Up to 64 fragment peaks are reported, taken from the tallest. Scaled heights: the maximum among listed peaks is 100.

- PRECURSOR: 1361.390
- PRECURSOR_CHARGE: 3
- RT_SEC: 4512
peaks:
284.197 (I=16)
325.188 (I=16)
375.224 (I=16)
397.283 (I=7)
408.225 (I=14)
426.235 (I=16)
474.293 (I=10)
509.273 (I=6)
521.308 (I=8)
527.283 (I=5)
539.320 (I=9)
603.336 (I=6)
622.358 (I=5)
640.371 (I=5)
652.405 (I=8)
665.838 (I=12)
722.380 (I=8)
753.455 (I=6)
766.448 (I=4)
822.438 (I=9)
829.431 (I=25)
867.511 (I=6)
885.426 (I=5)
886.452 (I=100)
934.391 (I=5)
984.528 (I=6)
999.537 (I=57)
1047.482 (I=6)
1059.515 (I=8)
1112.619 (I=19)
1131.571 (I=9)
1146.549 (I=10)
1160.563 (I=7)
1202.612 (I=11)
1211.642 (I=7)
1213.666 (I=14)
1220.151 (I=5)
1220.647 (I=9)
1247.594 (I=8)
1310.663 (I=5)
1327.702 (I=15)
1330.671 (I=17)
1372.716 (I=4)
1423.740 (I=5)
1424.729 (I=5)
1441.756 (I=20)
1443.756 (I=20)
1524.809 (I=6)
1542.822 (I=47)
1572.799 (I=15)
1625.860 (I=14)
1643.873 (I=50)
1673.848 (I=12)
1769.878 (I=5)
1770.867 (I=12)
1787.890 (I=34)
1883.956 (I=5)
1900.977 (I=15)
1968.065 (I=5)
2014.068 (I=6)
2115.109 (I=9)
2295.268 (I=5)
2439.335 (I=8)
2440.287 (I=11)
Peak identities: 284.197 [b3], 325.188 [int(PNI)], 375.224 [y3], 397.283 [b4], 426.235 [int(TPNI)], 474.293 [y4], 539.320 [int(PNITL)], 603.336 [y5], 652.405 [int(PNITLI)], 665.838 [b13(2+)], 722.380 [b14(2+)], 822.438 [b16(2+)], 829.431 [y7], 886.452 [y8], 984.528 [b19(2+)], 999.537 [y9], 1112.619 [y10], 1131.571 [b11], 1202.612 [b12], 1211.642 [y22-17(2+)], 1213.666 [y11], 1220.151 [y22(2+)], 1220.647 [y22(2+) 13C], 1327.702 [y12], 1330.671 [b13], 1423.740 [y13-18], 1424.729 [y13-17], 1441.756 [y13], 1443.756 [b14], 1524.809 [b15-18], 1542.822 [b15], 1572.799 [y14], 1625.860 [b16-18], 1643.873 [b16], 1673.848 [y15], 1769.878 [y16-18], 1770.867 [y16-17], 1787.890 [y16], 1883.956 [y17-17], 1900.977 [y17], 1968.065 [b19], 2014.068 [y18], 2115.109 [y19], 2295.268 [b22]
Candidate peptides:
  AVLISTGDKDMAQLVTPNITLINTMNNTILGPEEVVEK (confidence 0.99)
PTMs: none
Calculated monoisotopic mass: 4081.1327 Da
Bonds covered: 24 of 37
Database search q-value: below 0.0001
Measured neutral mass: 4081.148 Da
Order not shown by the fragments: A1-L3, S5-M11, P17-I19, P32-E33, V36-K38

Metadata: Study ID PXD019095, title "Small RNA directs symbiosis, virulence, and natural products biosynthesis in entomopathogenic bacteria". Species of origin: Photorhabdus laumondii. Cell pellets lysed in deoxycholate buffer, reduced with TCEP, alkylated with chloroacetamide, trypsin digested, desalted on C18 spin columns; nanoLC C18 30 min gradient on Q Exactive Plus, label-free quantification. Digestion of the proteins employed trypsin.